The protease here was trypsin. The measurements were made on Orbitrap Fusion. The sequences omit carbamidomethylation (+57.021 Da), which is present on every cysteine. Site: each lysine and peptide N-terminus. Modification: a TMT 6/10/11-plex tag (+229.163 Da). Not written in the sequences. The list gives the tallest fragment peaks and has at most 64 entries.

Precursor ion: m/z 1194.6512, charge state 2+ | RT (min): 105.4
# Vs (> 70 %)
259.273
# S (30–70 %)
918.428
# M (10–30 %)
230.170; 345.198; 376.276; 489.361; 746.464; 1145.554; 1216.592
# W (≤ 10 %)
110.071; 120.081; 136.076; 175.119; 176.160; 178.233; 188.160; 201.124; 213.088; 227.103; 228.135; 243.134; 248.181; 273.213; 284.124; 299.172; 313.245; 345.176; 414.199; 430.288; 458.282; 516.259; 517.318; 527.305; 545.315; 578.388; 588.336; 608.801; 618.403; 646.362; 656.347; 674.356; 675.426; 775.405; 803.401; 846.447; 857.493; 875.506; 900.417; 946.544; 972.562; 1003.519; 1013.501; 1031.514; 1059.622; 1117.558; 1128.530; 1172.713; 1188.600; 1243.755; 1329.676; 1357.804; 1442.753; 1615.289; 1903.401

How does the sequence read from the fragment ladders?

Precursor record: m/z 1194.6512 | charge 2+ | neutral mass 2387.288 Da.

For the y series, read from the C-terminus and start from water plus a proton (19.018):
y1 376.276: +357.258 = K(+229.16)
y2 489.361: +113.085 = L/I
y3 618.403: +129.042 = E
y4 675.426: +57.023 = G
y5 746.464: +71.038 = A
y6 875.506: +129.042 = E
y7 946.544: +71.038 = A
y8 1059.622: +113.078 = L/I
y9 1172.713: +113.091 = L/I
y10 1243.755: +71.042 = A
y11 1357.804: +114.049 = N
Beyond the last y ion, up to the whole peptide (MH+): 1030.49 = residues not identified by this step

b ladder as read from the N-terminus, with a proton (1.007) as the base:
b1 345.198: +344.191 = D with the terminal +229.16
b2 458.282: +113.084 = L/I
b3 545.315: +87.033 = S
b4 674.356: +129.041 = E
b5 803.401: +129.045 = E
b6 918.428: +115.027 = D
b7 1031.514: +113.086 = L/I
b8 1145.554: +114.040 = N
b9 1216.592: +71.038 = A
b10 1329.676: +113.084 = L/I
b11 1442.753: +113.077 = L/I

DLSEEDINALLAEAGELK matches; calculated mass 2387.284 Da. The ladders do not distinguish L from I.

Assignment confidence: firm, 99%
Ions assigned:
201.124  LS internal
228.135  IN internal
230.170  tag ion
243.134  EL internal
299.172  INA internal
345.198  b1
376.276  y1
414.199  DINA internal
430.288  a2
458.282  b2
489.361  y2
517.318  a3
527.305  b3-H2O
545.315  b3
618.403  y3
646.362  a4
656.347  b4-H2O
674.356  b4
675.426  y4
746.464  y5
775.405  a5
803.401  b5
857.493  y6-H2O
875.506  y6
900.417  b6-H2O
918.428  b6
946.544  y7
1003.519  a7
1013.501  b7-H2O
1031.514  b7
1059.622  y8
1117.558  a8
1128.530  b8-NH3
1145.554  b8
1172.713  y9
1188.600  a9
1216.592  b9
1243.755  y10
1329.676  b10
1357.804  y11
1442.753  b11